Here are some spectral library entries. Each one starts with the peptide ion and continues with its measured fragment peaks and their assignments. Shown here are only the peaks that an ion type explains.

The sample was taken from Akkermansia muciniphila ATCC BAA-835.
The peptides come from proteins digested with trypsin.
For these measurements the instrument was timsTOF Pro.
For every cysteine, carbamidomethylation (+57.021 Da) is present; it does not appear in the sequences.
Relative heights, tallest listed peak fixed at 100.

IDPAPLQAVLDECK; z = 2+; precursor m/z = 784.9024
229.117	1	b2
284.123	3	int DPA
326.173	3	b3
369.213	3	a4
397.205	11	b4
410.240	1	int APLQ
418.174	1	y3-H2O
436.182	3	y3
507.291	1	int PAPLQ
509.308	1	int PLQAV
551.210	2	y4
578.331	1	int PAPLQA
607.341	1	b6
622.320	3	y11²⁺
662.333	1	y12-NH3²⁺
664.295	4	y5
735.398	3	b7
763.365	4	y6
806.444	2	b8
834.400	6	y7
905.500	1	b9
962.453	2	y8
1172.594	41	y10
1243.636	6	y11
1340.683	100	y12
1455.708	13	y13
1568.797	32	prec
Assignment confidence: confident